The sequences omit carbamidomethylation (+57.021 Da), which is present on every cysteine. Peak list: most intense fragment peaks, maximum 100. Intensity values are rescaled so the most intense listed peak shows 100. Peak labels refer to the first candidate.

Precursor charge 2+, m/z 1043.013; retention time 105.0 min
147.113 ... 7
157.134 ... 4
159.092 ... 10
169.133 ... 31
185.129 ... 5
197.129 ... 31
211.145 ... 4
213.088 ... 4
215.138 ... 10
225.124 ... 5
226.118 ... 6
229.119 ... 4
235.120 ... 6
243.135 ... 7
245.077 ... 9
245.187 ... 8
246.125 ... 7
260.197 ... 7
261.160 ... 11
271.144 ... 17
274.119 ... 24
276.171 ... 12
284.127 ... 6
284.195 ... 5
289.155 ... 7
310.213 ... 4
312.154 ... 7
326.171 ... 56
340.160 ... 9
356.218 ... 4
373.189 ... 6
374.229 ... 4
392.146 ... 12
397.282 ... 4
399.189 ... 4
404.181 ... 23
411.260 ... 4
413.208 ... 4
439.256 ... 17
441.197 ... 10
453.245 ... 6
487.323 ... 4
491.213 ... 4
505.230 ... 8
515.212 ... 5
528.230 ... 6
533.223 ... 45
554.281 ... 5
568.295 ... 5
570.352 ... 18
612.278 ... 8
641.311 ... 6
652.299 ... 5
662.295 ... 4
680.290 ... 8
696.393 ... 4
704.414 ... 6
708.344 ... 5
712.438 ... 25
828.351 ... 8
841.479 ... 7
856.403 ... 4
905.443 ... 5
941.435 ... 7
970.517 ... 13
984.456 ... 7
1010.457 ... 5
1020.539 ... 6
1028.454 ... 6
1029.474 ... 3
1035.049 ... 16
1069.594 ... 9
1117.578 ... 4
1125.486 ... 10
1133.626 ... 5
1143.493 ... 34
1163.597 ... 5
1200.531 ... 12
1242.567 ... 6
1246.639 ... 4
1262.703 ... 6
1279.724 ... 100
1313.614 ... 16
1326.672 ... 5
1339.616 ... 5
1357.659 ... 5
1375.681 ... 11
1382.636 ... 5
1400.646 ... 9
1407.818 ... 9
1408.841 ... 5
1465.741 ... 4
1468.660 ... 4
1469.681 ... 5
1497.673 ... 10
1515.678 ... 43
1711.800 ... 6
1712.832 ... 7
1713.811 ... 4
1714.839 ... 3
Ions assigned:
y2 245.187
y3 374.229
y5 570.352
y15 1712.832
b2 274.119
b3 373.189
b6 708.344
b8 984.456
b10 1200.531
b11 1313.614
b12 1400.646
b13 1515.678
b15 1711.800
b15²⁺ 856.403
y3-H2O 356.218
b12-H2O 1382.636
b13-H2O 1497.673
a2 246.125
DPV internal 312.154
PVE internal 326.171
SDPV internal 399.189
PVEL internal 439.256
DPVE internal 441.197
PHTFE internal 612.278
W immonium 159.092
Interpretation: SWVPHTFESELSDPVELL, confident
PTMs: none; Formula: C96H141N21O31; Bonds covered: 10 of 17; Protein: Alpha-1B-glycoprotein (A1BG, P04217); Organism: Homo sapiens; Measured neutral mass: 2084.011 Da; Peptide ends: one end was not made by the enzyme

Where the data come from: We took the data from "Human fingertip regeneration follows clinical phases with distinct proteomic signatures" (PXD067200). The sample is from Homo sapiens. Sample conditions: material: wound fluid; clinical group: fingertip amputation wound; treatment: silicone finger cap. Proteins were cut into peptides with trypsin. Data acquired on Q Exactive HF.